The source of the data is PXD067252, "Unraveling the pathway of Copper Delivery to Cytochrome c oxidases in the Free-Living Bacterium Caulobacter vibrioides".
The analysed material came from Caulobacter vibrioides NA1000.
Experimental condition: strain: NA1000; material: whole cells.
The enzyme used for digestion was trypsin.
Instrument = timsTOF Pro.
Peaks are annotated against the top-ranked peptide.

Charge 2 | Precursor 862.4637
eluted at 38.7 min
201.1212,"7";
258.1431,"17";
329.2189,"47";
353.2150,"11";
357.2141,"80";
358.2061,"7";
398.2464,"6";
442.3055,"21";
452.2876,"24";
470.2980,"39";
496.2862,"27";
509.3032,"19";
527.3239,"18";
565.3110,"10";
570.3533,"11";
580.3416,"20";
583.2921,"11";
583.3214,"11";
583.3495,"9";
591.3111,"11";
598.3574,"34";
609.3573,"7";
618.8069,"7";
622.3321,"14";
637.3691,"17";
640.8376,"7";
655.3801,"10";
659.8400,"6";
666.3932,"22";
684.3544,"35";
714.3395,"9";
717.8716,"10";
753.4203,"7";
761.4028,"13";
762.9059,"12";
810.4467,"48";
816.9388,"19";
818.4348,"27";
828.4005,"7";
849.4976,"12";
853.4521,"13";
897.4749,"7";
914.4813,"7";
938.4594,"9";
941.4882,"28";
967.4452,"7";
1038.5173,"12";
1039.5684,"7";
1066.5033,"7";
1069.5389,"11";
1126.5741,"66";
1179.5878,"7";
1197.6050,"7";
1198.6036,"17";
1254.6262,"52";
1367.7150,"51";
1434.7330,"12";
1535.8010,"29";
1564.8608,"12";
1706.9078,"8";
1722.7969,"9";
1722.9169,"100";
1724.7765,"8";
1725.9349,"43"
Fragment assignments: y5 496.29; y7 +GI 666.39; y8 +S 753.42; y9 +G 810.45; y10 +M 941.49; y11 +Q 1069.54; y12 +G 1126.57; y13 +A 1197.61; y14 +G 1254.63; y15 +I 1367.72; y15²⁺ 684.35; b2 +TV 201.12; b3 +G 258.14; b4 +V 357.21; b5 +I 470.30; b6 +G 527.32; b7 +A 598.36; b8 +G 655.38; b10 +QM 914.48; b17 1535.80; y13-H2O 1179.59; y14-H2O²⁺ 618.81; b5-H2O 452.29; b6-H2O 509.30; b7-H2O 580.34; b8-H2O 637.37; a4 329.22; a5 442.31; precursor-H2O²⁺ 853.45
Plausible peptides:
1. TVGVIGAGQMGSGIAHVVA (prob. 0.99)
Theoretical neutral mass: 1722.9087 Da
Precursor error: +2.4 ppm
Bond coverage: 13 of 18
Source protein: 3-hydroxybutyryl-CoA dehydrogenase (CCNA_00752, A0A0H3C7Q1)
Location: 6-24
Measured neutral mass: 1722.913 Da
Cleavage: one end was not made by the enzyme
Order taken from the database: T1-V2, G13-I14, A15-V17, V18-A19